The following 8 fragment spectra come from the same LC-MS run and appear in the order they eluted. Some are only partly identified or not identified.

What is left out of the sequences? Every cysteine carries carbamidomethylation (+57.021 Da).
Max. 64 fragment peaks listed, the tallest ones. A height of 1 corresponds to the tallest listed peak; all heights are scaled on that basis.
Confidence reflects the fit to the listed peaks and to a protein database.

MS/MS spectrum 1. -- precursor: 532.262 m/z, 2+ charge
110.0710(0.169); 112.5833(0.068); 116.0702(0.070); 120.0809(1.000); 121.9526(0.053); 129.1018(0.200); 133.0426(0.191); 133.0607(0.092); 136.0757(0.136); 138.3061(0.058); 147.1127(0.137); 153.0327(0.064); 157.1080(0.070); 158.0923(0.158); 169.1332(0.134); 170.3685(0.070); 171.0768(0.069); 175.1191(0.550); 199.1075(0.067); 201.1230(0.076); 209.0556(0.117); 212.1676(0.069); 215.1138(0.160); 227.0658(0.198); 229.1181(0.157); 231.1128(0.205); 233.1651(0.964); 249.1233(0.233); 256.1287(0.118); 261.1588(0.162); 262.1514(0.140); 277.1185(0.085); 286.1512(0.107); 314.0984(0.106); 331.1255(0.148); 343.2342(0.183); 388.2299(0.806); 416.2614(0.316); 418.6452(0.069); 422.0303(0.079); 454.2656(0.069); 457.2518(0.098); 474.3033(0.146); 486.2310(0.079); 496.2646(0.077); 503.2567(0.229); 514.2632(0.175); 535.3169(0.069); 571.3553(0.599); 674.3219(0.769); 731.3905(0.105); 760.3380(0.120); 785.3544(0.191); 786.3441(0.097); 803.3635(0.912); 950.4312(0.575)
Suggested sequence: IFEGNN(deam)NVR
Confidence: 98%
Modified residues: deamidation on N6; Molecular formula: C45H70N14O16; Monoisotopic mass: 1062.5094 Da
Interpreted peaks: y1 = 175.1191, y3 = 388.2299, y4 = 503.2567, y6 = 674.3219, y7 = 803.3635, y8 = 950.4312, b2 = 261.1588, y1-H2O = 157.1080, y1-NH3 = 158.0923, y4-NH3 = 486.2310, y7-H2O = 785.3544, y7-NH3 = 786.3441, a2 = 233.1651, internal FE-CO = 249.1233, internal FE = 277.1185, immonium F = 120.0809

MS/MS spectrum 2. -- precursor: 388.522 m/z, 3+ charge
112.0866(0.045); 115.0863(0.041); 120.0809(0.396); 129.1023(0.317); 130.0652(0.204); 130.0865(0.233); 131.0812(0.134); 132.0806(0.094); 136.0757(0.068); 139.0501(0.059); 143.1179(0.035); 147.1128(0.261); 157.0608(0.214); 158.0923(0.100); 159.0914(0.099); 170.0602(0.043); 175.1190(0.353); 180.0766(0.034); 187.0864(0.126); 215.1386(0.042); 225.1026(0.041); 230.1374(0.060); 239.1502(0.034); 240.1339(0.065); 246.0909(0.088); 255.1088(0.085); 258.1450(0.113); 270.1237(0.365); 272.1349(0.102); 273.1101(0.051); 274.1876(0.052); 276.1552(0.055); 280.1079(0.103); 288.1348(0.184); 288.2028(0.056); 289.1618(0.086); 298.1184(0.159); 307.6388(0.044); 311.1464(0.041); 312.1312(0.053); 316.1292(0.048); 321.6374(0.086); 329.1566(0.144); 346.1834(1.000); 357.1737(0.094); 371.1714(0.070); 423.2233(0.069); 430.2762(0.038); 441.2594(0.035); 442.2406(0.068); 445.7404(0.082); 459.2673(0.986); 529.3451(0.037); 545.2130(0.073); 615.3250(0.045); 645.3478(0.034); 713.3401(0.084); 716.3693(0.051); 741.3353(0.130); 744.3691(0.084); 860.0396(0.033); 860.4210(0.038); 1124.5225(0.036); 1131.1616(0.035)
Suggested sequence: (+26)-SCDRPVFEK
Confidence: 85%
Modified residues: an acetaldehyde adduct on the N-terminus; Monoisotopic mass: 1162.5441 Da
Interpreted peaks: y1 = 147.1128, y2 = 276.1552, y3 = 423.2233, y7²⁺ = 445.7404, b4 = 545.2130, b4²⁺ = 273.1101, b5²⁺ = 321.6374, b6 = 741.3353, b6²⁺ = 371.1714, y1-H2O = 129.1023, y1-NH3 = 130.0865, y2-H2O = 258.1450, a2 = 246.0909, a6 = 713.3401, immonium R-NH3 = 112.0866, immonium F = 120.0809

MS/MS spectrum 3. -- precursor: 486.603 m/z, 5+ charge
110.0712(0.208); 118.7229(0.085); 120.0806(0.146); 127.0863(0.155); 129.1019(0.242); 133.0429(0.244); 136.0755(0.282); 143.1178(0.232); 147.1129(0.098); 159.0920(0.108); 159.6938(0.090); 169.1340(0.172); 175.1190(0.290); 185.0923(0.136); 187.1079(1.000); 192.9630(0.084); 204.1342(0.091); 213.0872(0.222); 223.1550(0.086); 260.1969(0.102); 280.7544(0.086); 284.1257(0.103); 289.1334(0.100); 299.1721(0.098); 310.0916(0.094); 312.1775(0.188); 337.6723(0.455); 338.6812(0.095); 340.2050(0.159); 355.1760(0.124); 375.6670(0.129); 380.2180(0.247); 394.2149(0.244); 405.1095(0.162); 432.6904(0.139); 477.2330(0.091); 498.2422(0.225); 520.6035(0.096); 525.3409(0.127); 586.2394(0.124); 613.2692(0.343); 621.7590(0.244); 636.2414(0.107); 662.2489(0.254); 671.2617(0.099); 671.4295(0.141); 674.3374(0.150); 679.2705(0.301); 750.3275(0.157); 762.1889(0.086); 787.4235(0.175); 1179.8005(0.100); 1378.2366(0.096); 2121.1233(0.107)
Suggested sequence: DVDECKEVPDACFNHN(deam)GEHR
Confidence: 90%
Modified residues: deamidation on N16; Molecular formula: C98H145N31O38S2; Monoisotopic mass: 2427.9808 Da
Interpreted peaks: y1 = 175.1190, y2 = 312.1775, y4 = 498.2422, y5 = 613.2692, y6 = 750.3275, y6²⁺ = 375.6670, y7²⁺ = 432.6904, y9²⁺ = 586.2394, y10²⁺ = 621.7590, y11²⁺ = 679.2705, a2 = 187.1079, internal PDA = 284.1257, internal DEC = 405.1095, immonium H = 110.0712, immonium F = 120.0806, immonium C(cam) = 133.0429

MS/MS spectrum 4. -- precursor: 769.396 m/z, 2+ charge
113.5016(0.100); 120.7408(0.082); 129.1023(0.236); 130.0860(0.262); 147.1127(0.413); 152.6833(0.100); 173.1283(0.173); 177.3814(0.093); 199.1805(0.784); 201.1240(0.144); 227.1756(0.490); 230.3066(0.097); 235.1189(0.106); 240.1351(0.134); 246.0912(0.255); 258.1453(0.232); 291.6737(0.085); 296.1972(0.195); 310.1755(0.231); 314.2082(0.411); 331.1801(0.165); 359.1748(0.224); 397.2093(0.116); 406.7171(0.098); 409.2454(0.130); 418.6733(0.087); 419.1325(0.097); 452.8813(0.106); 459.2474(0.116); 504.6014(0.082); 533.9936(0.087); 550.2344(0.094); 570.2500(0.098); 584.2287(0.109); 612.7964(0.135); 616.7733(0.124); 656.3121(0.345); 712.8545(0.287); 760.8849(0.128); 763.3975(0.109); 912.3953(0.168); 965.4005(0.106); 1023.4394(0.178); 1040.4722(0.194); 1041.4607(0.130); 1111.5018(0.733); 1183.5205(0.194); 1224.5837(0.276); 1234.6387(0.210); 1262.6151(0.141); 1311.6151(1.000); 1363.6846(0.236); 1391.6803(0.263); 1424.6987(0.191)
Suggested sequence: ILSLAQDQVGGSAEK, carrying a sodium ion in place of a proton (+21.982 Da) at an undetermined site
Confidence: 90%
Interpreted peaks: y1 = 147.1127, y10 = 1040.4722, y11 = 1111.5018, y12 = 1224.5837, y12²⁺ = 612.7964, y13 = 1311.6151, y13²⁺ = 656.3121, y14 = 1424.6987, y14²⁺ = 712.8545, b2 = 227.1756, b3 = 314.2082, b7 = 763.3975, b14 = 1391.6803, y1-H2O = 129.1023, y1-NH3 = 130.0860, y2-H2O = 258.1453, y10-NH3 = 1023.4394, b3-H2O = 296.1972, a2 = 199.1805, a14 = 1363.6846, prec-NH3²⁺ = 760.8849, internal LS-CO = 173.1283, internal LS = 201.1240

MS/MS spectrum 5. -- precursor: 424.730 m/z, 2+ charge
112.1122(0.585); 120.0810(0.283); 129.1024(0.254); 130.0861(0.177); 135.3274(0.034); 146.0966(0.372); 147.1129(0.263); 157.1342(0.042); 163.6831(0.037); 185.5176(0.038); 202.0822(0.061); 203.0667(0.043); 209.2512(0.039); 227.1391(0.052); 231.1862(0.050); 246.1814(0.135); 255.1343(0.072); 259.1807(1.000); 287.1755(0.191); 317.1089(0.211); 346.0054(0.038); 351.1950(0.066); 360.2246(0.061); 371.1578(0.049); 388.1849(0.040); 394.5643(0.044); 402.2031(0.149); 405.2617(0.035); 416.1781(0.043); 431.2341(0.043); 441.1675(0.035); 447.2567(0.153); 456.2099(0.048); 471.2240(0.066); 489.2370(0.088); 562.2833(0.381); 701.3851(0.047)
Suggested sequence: no confident match

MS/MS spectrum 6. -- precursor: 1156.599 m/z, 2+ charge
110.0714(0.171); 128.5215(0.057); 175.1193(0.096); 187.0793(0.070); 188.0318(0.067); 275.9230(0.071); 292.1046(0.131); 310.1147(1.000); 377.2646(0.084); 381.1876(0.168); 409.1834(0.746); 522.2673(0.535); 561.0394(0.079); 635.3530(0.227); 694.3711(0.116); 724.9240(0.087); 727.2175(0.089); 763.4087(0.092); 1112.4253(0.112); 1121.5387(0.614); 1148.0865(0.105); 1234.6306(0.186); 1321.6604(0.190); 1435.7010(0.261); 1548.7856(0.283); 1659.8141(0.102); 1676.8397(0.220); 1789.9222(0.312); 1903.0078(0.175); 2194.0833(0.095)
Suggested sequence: DGHVILQLNSIPSNEFLCVR as its M+1 isotope
Confidence: 99%
Modified residues: only the fixed ones; Molecular formula: C101H163N29O31S; Monoisotopic mass: 2310.1791 Da
Interpreted peaks: y1 = 175.1193, y5 = 694.3711, y9 = 1121.5387, y10 = 1234.6306, y11 = 1321.6604, y12 = 1435.7010, y13 = 1548.7856, y14 = 1676.8397, y15 = 1789.9222, y16 = 1903.0078, b3 = 310.1147, b4 = 409.1834, b5 = 522.2673, b6 = 635.3530, b7 = 763.4087, y14-NH3 = 1659.8141, b3-H2O = 292.1046, a4 = 381.1876, immonium H = 110.0714

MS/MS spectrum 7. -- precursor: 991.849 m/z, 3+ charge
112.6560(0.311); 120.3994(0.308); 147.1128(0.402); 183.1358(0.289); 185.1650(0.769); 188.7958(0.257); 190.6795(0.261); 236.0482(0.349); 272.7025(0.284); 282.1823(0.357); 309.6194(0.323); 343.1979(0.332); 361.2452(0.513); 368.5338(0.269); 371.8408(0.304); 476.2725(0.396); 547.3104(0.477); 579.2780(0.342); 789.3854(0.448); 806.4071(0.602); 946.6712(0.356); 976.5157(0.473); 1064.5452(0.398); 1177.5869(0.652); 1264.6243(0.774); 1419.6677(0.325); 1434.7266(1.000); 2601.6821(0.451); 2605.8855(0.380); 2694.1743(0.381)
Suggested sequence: VLPDSLTTWEIQGVGISNSGICVADTLK
Confidence: 90%
Modified residues: only the fixed ones; Molecular formula: C130H213N33O44S; Monoisotopic mass: 2972.5165 Da
Interpreted peaks: y1 = 147.1128, y3 = 361.2452, y4 = 476.2725, y5 = 547.3104, y7 = 806.4071, y9 = 976.5157, y11 = 1177.5869, y12 = 1264.6243, y14 = 1434.7266, y7-NH3 = 789.3854, a2 = 185.1650

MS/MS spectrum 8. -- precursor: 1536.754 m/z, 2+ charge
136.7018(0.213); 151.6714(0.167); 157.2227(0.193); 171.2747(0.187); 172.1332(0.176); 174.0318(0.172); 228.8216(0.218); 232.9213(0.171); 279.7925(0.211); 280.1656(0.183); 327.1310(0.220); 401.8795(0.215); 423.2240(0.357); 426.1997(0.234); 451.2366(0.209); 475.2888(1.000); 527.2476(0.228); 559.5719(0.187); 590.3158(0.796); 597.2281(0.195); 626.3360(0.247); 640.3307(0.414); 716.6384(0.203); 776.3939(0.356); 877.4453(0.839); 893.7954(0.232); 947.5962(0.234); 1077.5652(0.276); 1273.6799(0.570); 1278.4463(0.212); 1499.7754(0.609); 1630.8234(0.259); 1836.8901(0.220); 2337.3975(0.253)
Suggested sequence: SSSTVTLGCLVSSYMPEPVTVTWN(deam)SGALK
Confidence: 90%
Modified residues: deamidation on N24; Molecular formula: C134H214N32O46S2; Monoisotopic mass: 3071.4831 Da
Interpreted peaks: y5 = 475.2888, y6 = 590.3158, y7 = 776.3939, y8 = 877.4453, y10 = 1077.5652, y12 = 1273.6799, y14 = 1499.7754, y15 = 1630.8234, internal PEPV = 423.2240

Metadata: Proteolysis: trypsin. Mass spectrometer used: Q Exactive.